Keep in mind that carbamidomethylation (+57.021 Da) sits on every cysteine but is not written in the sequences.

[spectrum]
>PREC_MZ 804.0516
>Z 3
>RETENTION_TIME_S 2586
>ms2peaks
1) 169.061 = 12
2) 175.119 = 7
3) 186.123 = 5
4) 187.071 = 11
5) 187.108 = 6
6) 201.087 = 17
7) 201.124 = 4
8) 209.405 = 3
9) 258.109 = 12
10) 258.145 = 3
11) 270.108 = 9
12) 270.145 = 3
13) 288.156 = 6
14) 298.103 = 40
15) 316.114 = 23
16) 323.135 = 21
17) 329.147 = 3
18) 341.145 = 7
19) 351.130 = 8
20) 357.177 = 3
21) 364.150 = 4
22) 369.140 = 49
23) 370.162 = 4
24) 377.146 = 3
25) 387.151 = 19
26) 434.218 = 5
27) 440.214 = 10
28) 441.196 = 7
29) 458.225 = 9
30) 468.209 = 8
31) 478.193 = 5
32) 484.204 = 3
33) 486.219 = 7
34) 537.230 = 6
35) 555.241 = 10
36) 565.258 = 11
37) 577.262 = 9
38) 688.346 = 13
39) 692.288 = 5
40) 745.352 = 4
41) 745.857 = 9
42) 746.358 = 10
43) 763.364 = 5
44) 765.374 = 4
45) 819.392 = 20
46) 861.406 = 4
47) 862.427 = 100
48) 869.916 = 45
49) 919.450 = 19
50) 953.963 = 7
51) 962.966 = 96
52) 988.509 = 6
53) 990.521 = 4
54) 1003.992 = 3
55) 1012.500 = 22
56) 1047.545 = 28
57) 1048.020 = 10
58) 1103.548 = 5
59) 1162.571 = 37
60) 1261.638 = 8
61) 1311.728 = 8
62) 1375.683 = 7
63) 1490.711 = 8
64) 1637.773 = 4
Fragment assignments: 175.119 -> y_1 +R; 434.218 -> y_3 +QM; 565.258 -> y_4 +M; 765.374 -> y_6 +TV; 862.427 -> y_7 +P; 990.521 -> y_8 +K; 1047.545 -> y_9 +G; 1162.571 -> y_10 +D; 1261.638 -> y_11 +V; 1375.683 -> y_12 +N; 688.346 -> y_12++; 1490.711 -> y_13 +D; 745.857 -> y_13++; 1637.773 -> y_14 +F; 819.392 -> y_14++; 869.916 -> y_15++ +T; 919.450 -> y_16++ +V; 962.966 -> y_17++ +S; 1012.500 -> y_18++ +V; 1048.020 -> y_19++ +A; 187.071 -> b_2 +EG; 316.114 -> b_3 +E; 387.151 -> b_4 +A; 486.219 -> b_5 +V; 861.406 -> y_15-NH3++; 953.963 -> y_17-H2O++; 1003.992 -> y_18-NH3++; 169.061 -> b_2-H2O; 298.103 -> b_3-H2O; 369.140 -> b_4-H2O; 468.209 -> b_5-H2O; 555.241 -> b_6-H2O; 458.225 -> a_5; 186.123 -> int(GK); 187.108 -> int(VS); 201.087 -> int(EA); 201.124 -> int(VT); 258.109 -> int(GEA); 258.145 -> int(AVS); 270.145 -> int(SVT-H2O); 288.156 -> int(SVT); 329.147 -> int(DNV); 357.177 -> int(GEAV); 364.150 -> int(TFD); 377.146 -> int(FDN); 478.193 -> int(TFDN); 746.358 -> y_13++ M+1
Matches: {"EGEAVSVTFDNVDGKPTVMQMR": 0.99}
Theoretical neutral mass: 2409.1304 Da
Mass error: +1.0 ppm
Bonds covered: 18 of 21
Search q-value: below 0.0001
Protein's organism: Cupriavidus necator
Observed mass: 2409.133 Da

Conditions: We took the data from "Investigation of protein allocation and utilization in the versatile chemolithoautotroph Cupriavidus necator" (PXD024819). Species: Cupriavidus necator H16. Sample details: strain: H16 (DSM 428); genome: GCA_000009285.2; material: whole cells; setting: chemostat steady state; medium: minimal medium, ammonium limitation (fructose carbon source); dilution rate: 0.20 per hour. Proteins were cut into peptides with trypsin. For these measurements the instrument was Q Exactive HF and fragmentation was done by HCD.